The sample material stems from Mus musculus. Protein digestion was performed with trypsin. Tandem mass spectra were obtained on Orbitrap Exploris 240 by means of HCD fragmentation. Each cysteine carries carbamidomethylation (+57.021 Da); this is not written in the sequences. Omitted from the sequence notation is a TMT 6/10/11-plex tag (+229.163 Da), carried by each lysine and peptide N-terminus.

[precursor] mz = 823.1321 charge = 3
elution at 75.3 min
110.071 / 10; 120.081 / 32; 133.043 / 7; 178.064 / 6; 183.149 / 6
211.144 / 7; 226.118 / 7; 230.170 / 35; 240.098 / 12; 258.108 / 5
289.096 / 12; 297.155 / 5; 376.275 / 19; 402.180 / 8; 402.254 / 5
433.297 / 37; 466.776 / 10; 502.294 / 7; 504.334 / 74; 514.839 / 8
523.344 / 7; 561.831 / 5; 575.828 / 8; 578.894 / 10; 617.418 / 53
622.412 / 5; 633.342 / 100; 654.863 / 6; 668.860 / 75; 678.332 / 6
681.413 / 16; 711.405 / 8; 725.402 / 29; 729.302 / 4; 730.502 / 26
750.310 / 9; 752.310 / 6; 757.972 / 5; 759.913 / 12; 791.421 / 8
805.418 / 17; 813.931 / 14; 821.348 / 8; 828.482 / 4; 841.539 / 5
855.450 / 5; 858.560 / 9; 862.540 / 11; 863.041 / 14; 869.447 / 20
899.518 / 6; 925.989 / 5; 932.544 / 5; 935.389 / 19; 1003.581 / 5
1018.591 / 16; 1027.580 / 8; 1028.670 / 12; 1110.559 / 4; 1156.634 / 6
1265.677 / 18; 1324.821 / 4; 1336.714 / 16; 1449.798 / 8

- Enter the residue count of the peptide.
  It contains 16 residues.

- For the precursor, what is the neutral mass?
  Taking the proton mass 1.00728 off the m/z and then multiplying by 3 gives 2466.374 Da.

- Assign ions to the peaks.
  120.081 -> immonium F, 133.043 -> immonium C(cam), 230.170 -> tag ion, 289.096 -> internal CQ, 376.275 -> y1, 402.180 -> internal ICQ, 402.254 -> b3 2+, 433.297 -> y2, 466.776 -> b4 2+, 502.294 -> b5 2+, 504.334 -> y3, 575.828 -> b6 2+, 617.418 -> y4, 633.342 -> b7 2+, 668.860 -> b8 2+, 725.402 -> b9 2+, 730.502 -> y5, 759.913 -> y12-NH3 2+, 805.418 -> b10 2+, 841.539 -> y6-NH3, 858.560 -> y6, 869.447 -> b11 2+, 925.989 -> b12 2+, 932.544 -> b4, 1003.581 -> b5, 1018.591 -> y7, 1265.677 -> b7, 1336.714 -> b8, 1449.798 -> b9

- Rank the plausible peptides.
  #1 SKEEAFDAICQLIAGK - 99%

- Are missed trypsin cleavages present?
  Missed cleavages: 1; C-terminal to K2.

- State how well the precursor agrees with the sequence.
  By calculation the m/z is 823.1326, which means an error of -0.7 ppm.